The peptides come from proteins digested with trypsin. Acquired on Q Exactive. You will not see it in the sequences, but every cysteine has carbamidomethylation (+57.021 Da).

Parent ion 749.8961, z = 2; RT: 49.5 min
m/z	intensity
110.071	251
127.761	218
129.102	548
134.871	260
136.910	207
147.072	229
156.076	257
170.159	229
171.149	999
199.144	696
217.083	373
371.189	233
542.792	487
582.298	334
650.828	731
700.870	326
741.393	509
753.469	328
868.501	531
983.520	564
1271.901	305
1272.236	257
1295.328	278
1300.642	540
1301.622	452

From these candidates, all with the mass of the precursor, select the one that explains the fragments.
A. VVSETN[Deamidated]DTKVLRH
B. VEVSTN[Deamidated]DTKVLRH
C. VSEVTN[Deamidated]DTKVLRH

VVSETN[Deamidated]DTKVLRH, choice A.

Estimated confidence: 0.99
Explained peaks:
mz,ion
156.076,y1
753.469,y6
868.501,y7
983.520,y8
542.792,y9(2+)
1300.642,y11
650.828,y11(2+)
199.144,b2
171.149,a2
741.393,precursor-NH3(2+)
217.083,int. SE
110.071,imm H